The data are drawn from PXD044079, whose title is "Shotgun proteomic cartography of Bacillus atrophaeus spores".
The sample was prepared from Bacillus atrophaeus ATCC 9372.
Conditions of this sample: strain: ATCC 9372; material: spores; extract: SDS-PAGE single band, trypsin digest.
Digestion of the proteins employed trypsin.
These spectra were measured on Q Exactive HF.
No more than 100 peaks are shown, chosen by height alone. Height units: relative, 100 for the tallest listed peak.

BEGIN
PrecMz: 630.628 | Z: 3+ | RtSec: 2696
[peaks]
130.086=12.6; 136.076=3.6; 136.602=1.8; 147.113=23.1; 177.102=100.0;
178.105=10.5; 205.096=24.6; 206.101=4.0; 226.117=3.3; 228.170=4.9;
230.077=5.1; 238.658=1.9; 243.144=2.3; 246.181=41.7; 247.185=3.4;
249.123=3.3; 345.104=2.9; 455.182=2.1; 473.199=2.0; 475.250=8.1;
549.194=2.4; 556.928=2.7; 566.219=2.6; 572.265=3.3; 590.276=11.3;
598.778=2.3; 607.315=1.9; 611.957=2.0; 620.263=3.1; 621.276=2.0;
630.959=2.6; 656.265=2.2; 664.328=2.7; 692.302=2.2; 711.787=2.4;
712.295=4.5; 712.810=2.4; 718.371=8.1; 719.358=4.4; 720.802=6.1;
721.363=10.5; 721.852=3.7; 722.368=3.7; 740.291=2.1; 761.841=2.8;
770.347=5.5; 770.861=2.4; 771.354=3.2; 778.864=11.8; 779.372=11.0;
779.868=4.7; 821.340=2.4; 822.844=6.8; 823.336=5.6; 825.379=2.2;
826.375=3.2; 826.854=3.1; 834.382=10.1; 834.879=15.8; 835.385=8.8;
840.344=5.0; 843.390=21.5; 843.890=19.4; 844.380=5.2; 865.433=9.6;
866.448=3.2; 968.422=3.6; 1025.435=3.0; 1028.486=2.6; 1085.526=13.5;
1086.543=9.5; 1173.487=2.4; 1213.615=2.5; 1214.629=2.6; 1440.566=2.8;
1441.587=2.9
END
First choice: GFEDNNKGYFKDNDVK, very high, 99%
Matched intensity: 77%; Protein: Oligopeptide ABC transporter (Binding lipoprotein) (BATR1942_03350, A0ABM5LUU7); Residues: 352-367
Marked peaks: y1-NH3 (130.086), immonium Y (136.076), y1 (147.113), a2 (177.102), a2 iso1 (178.105), b2 (205.096), b2 iso1 (206.101), y2-H2O (228.170), int. DN (230.077), int. NK (243.144), y2 (246.181), y2 iso1 (247.185), int. DND (345.104), int. KDND (473.199), y4 (475.250), y5-H2O (572.265), y5 (590.276), y10++ (607.315), y11++ (664.328), y6 (718.371), y12++ (721.363), y13-NH3++ (770.347), y13++ (778.864), y13++ iso1 (779.372), y13++ iso2 (779.868), b14++ (822.844), y14-H2O++ (834.382), y14-NH3++ (834.879), y14-NH3++ iso1 (835.385), y14++ (843.390), y14++ iso1 (843.890), y7 (865.433), b9 (1025.435), y8 (1028.486), y9 (1085.526), y10 (1213.615)